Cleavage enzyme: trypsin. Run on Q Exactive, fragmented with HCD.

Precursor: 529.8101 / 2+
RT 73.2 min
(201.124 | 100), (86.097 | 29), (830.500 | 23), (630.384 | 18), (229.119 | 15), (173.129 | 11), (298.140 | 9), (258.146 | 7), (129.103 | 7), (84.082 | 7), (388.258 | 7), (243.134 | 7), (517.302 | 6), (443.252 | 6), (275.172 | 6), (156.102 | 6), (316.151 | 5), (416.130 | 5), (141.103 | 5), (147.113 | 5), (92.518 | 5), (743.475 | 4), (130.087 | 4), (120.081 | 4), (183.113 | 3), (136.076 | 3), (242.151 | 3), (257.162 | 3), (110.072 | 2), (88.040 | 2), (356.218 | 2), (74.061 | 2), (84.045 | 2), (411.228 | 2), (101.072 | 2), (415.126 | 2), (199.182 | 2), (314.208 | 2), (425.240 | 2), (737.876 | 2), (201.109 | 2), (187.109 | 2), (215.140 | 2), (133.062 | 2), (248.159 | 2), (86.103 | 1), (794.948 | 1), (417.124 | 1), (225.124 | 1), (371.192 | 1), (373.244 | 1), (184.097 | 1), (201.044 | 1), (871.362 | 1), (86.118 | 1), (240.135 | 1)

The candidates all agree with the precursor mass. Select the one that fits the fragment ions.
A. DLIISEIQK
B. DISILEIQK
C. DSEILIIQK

The peptide is DISILEIQK (B).

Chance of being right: 99%
Fragment ions:
y1: 147.113
y2: 275.172
y3: 388.258
y4: 517.302
y5: 630.384
y6: 743.475
y7: 830.500
b2: 229.119
b3: 316.151
y1-H2O: 129.103
y1-NH3: 130.087
y2-H2O: 257.162
y2-NH3: 258.146
b3-H2O: 298.140
b4-H2O: 411.228
a1: 88.040
a2: 201.124
int LE-CO: 215.140
int LE-H2O: 225.124
int IQ: 242.151
int LE: 243.134
int ISI: 314.208
int ILE: 356.218
int EIQ: 371.192
int SILE: 443.252
imm. E-H2O: 84.045
imm. K-NH3: 84.082
imm. L/I: 86.097
imm. Q: 101.072